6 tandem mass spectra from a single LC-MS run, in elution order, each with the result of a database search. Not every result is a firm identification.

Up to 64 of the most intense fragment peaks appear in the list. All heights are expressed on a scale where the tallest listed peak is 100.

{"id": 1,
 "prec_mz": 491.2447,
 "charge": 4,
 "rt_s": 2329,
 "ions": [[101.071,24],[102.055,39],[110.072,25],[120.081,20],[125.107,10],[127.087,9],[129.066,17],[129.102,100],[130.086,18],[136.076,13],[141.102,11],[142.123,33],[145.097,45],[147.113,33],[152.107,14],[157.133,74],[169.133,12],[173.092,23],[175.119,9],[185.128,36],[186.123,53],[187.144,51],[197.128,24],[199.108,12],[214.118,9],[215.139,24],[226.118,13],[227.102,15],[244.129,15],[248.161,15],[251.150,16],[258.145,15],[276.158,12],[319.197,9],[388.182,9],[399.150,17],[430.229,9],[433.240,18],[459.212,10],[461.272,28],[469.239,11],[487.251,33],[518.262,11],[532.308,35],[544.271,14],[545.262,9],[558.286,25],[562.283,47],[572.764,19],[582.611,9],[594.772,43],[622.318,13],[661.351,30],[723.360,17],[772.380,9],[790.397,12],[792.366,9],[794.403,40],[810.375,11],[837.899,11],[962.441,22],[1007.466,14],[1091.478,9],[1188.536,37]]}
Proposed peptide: LTAGSDKVPEGDEEAGKEK at M+2, probability 0.99
Modified residues: none; Formula: C81H134N22O34; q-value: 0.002; Protein match: Uncharacterized protein (D9Q98_001262, A0A9D4TZU2); Residues: 48-66; Order not shown by the fragments: L1-T2, G4-S5, K7-V8, G11-D12, G16-K17
Peak labels: 147.113 [y1], 276.158 [y2], 461.272 [y4], 532.308 [y5], 661.351 [y6], 790.397 [y7], 962.441 [y9], 1091.478 [y10], 1188.536 [y11], 594.772 [y11²⁺], 837.899 [y16²⁺], 582.611 [y17³⁺], 215.139 [b2], 430.229 [b5], 545.262 [b6], 129.102 [y1-H2O], 130.086 [y1-NH3], 258.145 [y2-H2O], 772.380 [y7-H2O], 197.128 [b2-H2O], 187.144 [a2], 388.182 [GSDK internal], 399.150 [PEGD internal], 102.055 [immonium E]

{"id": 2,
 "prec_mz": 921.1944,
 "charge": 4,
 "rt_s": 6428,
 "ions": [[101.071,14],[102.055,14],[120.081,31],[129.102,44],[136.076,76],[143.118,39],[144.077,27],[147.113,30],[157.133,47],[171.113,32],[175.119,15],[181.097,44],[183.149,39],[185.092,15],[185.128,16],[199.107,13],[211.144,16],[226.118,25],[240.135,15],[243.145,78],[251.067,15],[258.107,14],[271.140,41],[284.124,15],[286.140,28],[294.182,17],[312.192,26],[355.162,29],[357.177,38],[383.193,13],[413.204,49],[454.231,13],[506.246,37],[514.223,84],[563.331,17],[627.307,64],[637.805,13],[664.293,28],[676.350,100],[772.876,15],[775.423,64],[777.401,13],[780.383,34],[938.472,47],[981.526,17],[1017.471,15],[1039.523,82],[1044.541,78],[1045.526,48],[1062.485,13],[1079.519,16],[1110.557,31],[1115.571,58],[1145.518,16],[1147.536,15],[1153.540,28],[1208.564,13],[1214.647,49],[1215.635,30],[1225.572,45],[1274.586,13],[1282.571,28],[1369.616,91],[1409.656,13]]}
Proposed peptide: LASETKEEEQQQEETPITSPTVDATYVGLTEEK at M+1, probability 0.85
Modified residues: none; Formula: C156H250N38O64; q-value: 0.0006; Protein match: CBM20 domain-containing protein (D9Q98_005918, A0A9D4Z0V3); Residues: 334-366; Order not shown by the fragments: L1-A2, S3-E9, Q11-V22, G28-L29, T30-E32
Peak labels: 147.113 [y1], 506.246 [y4], 676.350 [y6], 775.423 [y7], 938.472 [y8], 1039.523 [y9], 1110.557 [y10], 1225.572 [y11], 185.128 [b2], 1017.471 [b9], 1145.518 [b10], 129.102 [y1-H2O], 1208.564 [y11-NH3], 383.193 [b4-H2O], 157.133 [a2], 286.140 [TSP internal], 294.182 [TPI-H2O internal], 312.192 [TPI internal], 413.204 [PTVD internal], 514.223 [EQQQ internal], 101.071 [immonium Q], 102.055 [immonium E], 136.076 [immonium Y]

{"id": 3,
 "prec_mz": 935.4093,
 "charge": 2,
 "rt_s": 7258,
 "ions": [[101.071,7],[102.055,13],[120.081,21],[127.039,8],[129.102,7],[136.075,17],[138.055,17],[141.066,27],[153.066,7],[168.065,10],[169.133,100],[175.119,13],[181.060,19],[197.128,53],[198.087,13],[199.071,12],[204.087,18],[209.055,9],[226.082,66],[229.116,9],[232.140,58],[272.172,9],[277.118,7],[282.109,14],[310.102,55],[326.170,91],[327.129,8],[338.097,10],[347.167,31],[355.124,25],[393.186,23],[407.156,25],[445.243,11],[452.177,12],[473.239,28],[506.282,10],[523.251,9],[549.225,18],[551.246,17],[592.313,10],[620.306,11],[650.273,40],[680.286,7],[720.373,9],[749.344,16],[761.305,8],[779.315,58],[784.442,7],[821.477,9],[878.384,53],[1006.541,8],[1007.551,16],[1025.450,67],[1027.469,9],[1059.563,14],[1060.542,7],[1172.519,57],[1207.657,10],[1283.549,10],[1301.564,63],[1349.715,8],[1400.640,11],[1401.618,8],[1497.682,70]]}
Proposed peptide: E[Carbamidomethyl]GEPVEFFVETSDDGR, probability 0.45; alternatively [Carbamidomethyl]-EGEPVEFFVETSDDGR, probability 0.10
The fragments leave the site open.
Peak labels (top candidate): 175.119 [y1], 232.140 [y2], 347.167 [y3], 549.225 [y5], 650.273 [y6], 779.315 [y7], 878.384 [y8], 1025.450 [y9], 1172.519 [y10], 1301.564 [y11], 1400.640 [y12], 1497.682 [y13], 749.344 [y13²⁺], 761.305 [y7-H2O], 1283.549 [y11-H2O], 226.082 [b2-H2O], 355.124 [b3-H2O], 452.177 [b4-H2O], 551.246 [b5-H2O], 680.286 [b6-H2O], 169.133 [PV-CO internal], 197.128 [PV internal], 229.116 [VE internal], 277.118 [EF internal], 326.170 [EPV internal], 473.239 [PVEF internal], 523.251 [VEFF internal], 620.306 [PVEFF internal], 102.055 [immonium E], 120.081 [immonium F]

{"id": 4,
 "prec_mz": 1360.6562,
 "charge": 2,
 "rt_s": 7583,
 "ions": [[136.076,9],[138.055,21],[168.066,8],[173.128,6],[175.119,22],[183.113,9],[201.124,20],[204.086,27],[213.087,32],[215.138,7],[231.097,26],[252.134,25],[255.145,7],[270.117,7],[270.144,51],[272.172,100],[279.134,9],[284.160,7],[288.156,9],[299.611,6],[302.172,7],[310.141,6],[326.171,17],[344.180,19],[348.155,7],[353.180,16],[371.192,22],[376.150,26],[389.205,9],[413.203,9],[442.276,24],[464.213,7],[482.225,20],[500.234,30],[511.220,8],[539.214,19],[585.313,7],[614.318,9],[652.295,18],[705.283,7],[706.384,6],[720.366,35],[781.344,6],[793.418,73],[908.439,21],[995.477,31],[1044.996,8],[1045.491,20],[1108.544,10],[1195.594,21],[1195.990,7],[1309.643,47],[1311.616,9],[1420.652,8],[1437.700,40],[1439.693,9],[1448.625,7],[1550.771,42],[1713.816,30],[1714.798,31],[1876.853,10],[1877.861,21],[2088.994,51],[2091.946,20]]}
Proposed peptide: LSSITEPDYYLQNSLSDSTYGIPR at M+1, probability 0.95
Modified residues: none; Formula: C120H183N29O43; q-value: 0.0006; Protein match: Plastid lipid-associated protein/fibrillin conserved domain-containing protein (D9Q98_000216, A0A9D4Z1C5); Residues: 662-685; Order not shown by the fragments: L1-S2, I4-E6, P7-Y9, T19-Y20, G21-I22
Peak labels: 175.119 [y1], 272.172 [y2], 442.276 [y4], 706.384 [y6], 793.418 [y7], 908.439 [y8], 995.477 [y9], 1108.544 [y10], 1195.594 [y11], 1309.643 [y12], 1437.700 [y13], 1550.771 [y14], 1713.816 [y15], 2088.994 [y18], 1044.996 [y18²⁺], 201.124 [b2], 288.156 [b3], 255.145 [y2-NH3], 1420.652 [y13-NH3], 183.113 [b2-H2O], 270.144 [b3-H2O], 173.128 [a2], 213.087 [PD internal], 215.138 [IT internal], 231.097 [TE internal], 284.160 [SIT-H2O internal], 302.172 [SIT internal], 326.171 [ITE-H2O internal], 344.180 [ITE internal], 376.150 [PDY internal], 389.205 [SSIT internal], 539.214 [PDYY internal], 652.295 [PDYYL internal], 136.076 [immonium Y], 1045.491 [y18²⁺ 13C]

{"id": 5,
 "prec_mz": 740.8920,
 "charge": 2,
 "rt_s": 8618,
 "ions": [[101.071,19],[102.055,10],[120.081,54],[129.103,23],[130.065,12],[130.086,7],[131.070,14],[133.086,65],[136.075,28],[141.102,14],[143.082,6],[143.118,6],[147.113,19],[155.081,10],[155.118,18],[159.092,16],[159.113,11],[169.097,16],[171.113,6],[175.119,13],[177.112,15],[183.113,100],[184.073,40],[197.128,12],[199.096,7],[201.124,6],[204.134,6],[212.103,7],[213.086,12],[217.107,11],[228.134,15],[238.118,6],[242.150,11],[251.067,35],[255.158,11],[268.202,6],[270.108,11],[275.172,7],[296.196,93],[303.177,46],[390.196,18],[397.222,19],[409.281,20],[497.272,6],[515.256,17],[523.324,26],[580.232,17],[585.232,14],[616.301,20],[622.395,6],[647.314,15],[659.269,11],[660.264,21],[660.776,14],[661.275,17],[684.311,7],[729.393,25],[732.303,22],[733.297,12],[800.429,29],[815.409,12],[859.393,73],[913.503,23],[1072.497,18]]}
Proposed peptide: [Delta:H(2)C(2)]-VGLLNVPDWADAGK, probability 0.90
Modified residues: an acetaldehyde adduct on the N-terminus; Precursor error: -1.8 ppm; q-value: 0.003; Protein match: Chlorophyll a-b binding protein, chloroplastic (D9Q98_001028, A0A9D4TZB8); Residues: 98-111; Order not shown by the fragments: V1-G2, P7-D8, W9-A10
Peak labels: 147.113 [y1], 204.134 [y2], 275.172 [y3], 390.196 [y4], 647.314 [y6], 859.393 [y8], 1072.497 [y10], 183.113 [b2], 296.196 [b3], 409.281 [b4], 523.324 [b5], 622.395 [b6], 129.103 [y1-H2O], 130.086 [y1-NH3], 155.118 [a2], 268.202 [a3], 585.232 [PDWAD internal], 159.092 [immonium W]

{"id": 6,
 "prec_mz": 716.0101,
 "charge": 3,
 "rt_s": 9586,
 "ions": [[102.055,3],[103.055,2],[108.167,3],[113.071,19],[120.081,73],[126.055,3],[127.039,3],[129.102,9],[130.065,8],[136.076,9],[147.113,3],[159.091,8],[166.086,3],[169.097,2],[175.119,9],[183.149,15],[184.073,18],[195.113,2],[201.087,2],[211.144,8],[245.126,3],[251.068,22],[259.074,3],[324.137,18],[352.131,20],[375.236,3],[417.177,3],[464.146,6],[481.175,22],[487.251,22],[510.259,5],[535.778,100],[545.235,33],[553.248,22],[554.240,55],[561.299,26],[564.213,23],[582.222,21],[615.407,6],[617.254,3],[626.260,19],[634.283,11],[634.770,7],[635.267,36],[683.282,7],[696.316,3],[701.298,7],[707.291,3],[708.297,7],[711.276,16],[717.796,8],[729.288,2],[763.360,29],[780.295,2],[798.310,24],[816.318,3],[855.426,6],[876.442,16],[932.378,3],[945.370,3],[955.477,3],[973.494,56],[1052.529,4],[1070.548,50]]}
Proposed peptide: [Carbamidomethyl]-M[Oxidation]FETFSFLPPLSDGEISR, probability 0.75
Peak labels: 175.119 [y1], 375.236 [y3], 561.299 [y5], 763.360 [y7], 876.442 [y8], 973.494 [y9], 487.251 [y9²⁺], 1070.548 [y10], 535.778 [y10²⁺], 352.131 [b2], 481.175 [b3], 582.222 [b4], 729.288 [b5], 816.318 [b6], 245.126 [y2-NH3], 955.477 [y9-H2O], 1052.529 [y10-H2O], 417.177 [b3-CH4SO], 564.213 [b4-H2O], 711.276 [b5-H2O], 798.310 [b6-H2O], 324.137 [a2], 701.298 [a5], 183.149 [LP-CO internal], 195.113 [PP internal], 211.144 [LP internal], 510.259 [PPLSD internal], 102.055 [immonium E], 120.081 [immonium F]

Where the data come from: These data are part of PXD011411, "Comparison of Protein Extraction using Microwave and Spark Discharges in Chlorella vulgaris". Material from Chlorella vulgaris was analysed. Sample conditions: material: whole cells; treatment: spark discharge; extract: pellet; time: directly processed. The digest was prepared with trypsin. Instrument and fragmentation method: Q Exactive, HCD.